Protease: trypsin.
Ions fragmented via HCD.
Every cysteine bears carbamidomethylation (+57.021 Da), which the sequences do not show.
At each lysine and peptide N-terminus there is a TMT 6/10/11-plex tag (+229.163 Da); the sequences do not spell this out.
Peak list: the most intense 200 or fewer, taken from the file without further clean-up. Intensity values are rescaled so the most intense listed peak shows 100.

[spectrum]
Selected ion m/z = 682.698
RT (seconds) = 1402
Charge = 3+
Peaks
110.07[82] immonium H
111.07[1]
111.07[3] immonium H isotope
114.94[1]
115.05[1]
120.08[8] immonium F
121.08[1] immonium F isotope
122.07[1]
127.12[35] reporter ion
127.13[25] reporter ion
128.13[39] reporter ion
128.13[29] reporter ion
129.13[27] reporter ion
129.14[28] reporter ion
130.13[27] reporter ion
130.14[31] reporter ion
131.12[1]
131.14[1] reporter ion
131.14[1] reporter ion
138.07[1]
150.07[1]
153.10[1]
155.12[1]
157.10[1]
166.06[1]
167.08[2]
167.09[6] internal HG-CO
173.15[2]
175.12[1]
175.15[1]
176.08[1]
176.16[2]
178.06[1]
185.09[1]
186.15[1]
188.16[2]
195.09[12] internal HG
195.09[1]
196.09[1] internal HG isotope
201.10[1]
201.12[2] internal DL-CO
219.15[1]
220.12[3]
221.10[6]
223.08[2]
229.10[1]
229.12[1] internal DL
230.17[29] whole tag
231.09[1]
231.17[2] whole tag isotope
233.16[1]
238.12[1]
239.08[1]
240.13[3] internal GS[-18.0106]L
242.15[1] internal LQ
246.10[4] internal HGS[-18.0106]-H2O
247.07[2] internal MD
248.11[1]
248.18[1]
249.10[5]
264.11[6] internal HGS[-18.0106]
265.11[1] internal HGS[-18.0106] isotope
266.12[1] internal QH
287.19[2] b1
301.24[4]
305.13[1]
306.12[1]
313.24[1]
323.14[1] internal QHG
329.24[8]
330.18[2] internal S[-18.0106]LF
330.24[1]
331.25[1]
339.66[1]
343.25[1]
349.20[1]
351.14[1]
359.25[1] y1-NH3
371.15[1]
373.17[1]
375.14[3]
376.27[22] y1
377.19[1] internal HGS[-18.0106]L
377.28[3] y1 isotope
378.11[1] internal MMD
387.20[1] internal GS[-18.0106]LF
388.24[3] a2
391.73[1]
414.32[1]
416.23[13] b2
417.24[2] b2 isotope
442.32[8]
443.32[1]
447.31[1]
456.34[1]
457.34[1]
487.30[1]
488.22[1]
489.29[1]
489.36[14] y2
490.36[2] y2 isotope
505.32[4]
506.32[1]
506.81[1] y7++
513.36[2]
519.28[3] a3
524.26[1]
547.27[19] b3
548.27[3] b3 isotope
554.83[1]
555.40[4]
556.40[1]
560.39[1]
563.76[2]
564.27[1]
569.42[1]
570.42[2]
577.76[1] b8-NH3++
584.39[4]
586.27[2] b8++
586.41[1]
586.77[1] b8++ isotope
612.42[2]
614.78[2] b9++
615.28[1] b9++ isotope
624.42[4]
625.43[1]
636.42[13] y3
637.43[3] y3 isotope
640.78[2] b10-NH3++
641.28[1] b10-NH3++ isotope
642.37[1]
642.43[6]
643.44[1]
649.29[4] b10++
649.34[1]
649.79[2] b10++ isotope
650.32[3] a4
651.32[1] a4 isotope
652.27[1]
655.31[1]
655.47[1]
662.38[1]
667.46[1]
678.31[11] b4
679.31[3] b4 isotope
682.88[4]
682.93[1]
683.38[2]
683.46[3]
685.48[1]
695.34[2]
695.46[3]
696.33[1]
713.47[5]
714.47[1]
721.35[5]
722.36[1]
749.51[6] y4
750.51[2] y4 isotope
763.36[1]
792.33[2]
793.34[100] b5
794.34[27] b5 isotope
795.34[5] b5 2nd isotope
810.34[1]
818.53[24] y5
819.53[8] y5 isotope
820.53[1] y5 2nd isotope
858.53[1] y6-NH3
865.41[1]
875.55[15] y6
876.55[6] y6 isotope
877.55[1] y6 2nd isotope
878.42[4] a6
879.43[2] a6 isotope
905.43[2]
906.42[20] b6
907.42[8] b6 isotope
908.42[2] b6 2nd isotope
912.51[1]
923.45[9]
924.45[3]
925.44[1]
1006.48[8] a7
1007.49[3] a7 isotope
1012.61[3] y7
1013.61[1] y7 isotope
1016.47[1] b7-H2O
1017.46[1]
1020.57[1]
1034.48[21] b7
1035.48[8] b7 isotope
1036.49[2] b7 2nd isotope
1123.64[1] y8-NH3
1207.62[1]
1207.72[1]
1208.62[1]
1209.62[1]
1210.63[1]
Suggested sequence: GEMMDLQHGS[-18.0106]LFLK - 0.90
Molecular formula: C86[13C]8H150N20[15N]2O24S2; Calculated mass: 2045.0844 Da; Matched intensity: 82%; Bond coverage: 13 of 13; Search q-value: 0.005